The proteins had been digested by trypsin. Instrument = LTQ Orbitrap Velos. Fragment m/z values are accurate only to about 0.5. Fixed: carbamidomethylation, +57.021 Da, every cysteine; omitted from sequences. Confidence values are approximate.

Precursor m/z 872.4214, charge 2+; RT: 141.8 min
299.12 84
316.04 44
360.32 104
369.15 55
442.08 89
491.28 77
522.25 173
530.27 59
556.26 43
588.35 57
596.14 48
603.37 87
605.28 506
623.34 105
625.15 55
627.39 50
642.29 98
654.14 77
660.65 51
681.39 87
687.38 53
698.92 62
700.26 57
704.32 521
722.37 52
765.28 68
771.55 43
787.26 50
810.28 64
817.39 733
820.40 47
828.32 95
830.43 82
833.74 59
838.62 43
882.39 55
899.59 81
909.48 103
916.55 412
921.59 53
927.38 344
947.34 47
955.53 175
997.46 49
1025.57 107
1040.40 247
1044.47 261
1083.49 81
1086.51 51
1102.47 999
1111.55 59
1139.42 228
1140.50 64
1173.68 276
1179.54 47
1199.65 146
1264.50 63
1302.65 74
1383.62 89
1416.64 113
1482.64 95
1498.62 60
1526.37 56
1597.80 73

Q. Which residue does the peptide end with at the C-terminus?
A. Lysine, i.e. K.

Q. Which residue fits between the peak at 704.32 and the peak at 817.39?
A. Observed difference: 113.07. Matching residue: leucine or isoleucine (L/I). Residue mass: 113.08.

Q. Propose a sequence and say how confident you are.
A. YYDEAGEVLVNMNVK
P(correct): 0.99

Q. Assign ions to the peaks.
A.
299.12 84 a2
316.04 44 unknown
360.32 104 y3
369.15 55 unknown
442.08 89 b3
491.28 77 y4
522.25 173 unknown
530.27 59 unknown
556.26 43 unknown
588.35 57 y5-NH3
596.14 48 unknown
603.37 87 unknown
605.28 506 y5
623.34 105 unknown
625.15 55 b5-NH3
627.39 50 unknown
642.29 98 b5
654.14 77 unknown
660.65 51 unknown
681.39 87 unknown
687.38 53 y6-NH3
698.92 62 unknown
700.26 57 unknown
704.32 521 y6
722.37 52 unknown
765.28 68 unknown
771.55 43 unknown
787.26 50 unknown
810.28 64 b7-H2O
817.39 733 y7
820.40 47 unknown
828.32 95 b7
830.43 82 unknown
833.74 59 unknown
838.62 43 unknown
882.39 55 unknown
899.59 81 unknown
909.48 103 b8-H2O
916.55 412 y8
921.59 53 unknown
927.38 344 b8
947.34 47 unknown
955.53 175 unknown
997.46 49 unknown
1025.57 107 unknown
1040.40 247 b9
1044.47 261 unknown
1083.49 81 unknown
1086.51 51 unknown
1102.47 999 y10
1111.55 59 a10
1139.42 228 b10
1140.50 64 b10 iso1
1173.68 276 y11
1179.54 47 unknown
1199.65 146 unknown
1264.50 63 unknown
1302.65 74 y12
1383.62 89 unknown
1416.64 113 unknown
1482.64 95 unknown
1498.62 60 b13
1526.37 56 unknown
1597.80 73 b14

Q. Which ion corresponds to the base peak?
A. The signal at m/z 1102.47 is annotated y10: the last 10 residues (GEVLVNMNVK), charge 1+.